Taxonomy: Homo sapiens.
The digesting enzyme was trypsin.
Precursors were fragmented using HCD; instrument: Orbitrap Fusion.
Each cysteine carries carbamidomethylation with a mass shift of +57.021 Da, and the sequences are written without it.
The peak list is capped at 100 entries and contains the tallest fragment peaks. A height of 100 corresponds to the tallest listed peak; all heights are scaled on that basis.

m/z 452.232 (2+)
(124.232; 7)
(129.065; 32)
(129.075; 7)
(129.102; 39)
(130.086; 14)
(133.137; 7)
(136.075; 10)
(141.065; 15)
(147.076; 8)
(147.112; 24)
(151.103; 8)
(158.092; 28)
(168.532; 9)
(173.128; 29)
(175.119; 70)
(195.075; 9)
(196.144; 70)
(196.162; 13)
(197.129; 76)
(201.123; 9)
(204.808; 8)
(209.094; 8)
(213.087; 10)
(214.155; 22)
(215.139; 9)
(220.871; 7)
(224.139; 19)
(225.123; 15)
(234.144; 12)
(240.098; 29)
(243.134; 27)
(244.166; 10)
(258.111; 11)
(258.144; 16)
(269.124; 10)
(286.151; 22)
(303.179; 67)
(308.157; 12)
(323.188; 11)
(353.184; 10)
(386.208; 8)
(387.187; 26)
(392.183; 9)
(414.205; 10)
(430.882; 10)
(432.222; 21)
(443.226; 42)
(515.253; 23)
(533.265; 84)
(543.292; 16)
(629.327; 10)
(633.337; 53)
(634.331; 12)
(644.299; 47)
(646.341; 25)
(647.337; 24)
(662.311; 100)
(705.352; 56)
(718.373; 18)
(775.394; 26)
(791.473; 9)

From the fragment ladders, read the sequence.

The precursor at m/z 452.232, charge 2+, has a neutral mass of 902.449 Da.

The y-ion series, read from the C-terminus, with a start of 19.018 (water plus a proton):
y1 175.119: +156.101 = R
y2 303.179: +128.060 = Q
y3 432.222: +129.043 = E
y4 533.265: +101.043 = T
y5 662.311: +129.046 = E
y6 775.394: +113.083 = L/I
Going from the last y ion to the whole peptide (MH+): 128.06 = Q

The match is the peptide QLETEQR. Its calculated mass is 902.446 Da. The steps do not tell L from I, so the letters chosen there are not shown by the ladders.

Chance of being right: 99%
Matched peaks:
158.092  y1-NH3
175.119  y1
214.155  a2
215.139  LE-CO internal
224.139  b2-H2O
225.123  b2-NH3
240.098  EQ-H2O internal
243.134  LE internal
258.111  EQ internal
286.151  y2-NH3
303.179  y2
353.184  b3-H2O
414.205  y3-H2O
432.222  y3
443.226  p-H2O(2+)
515.253  y4-H2O
533.265  y4
644.299  y5-H2O
662.311  y5
775.394  y6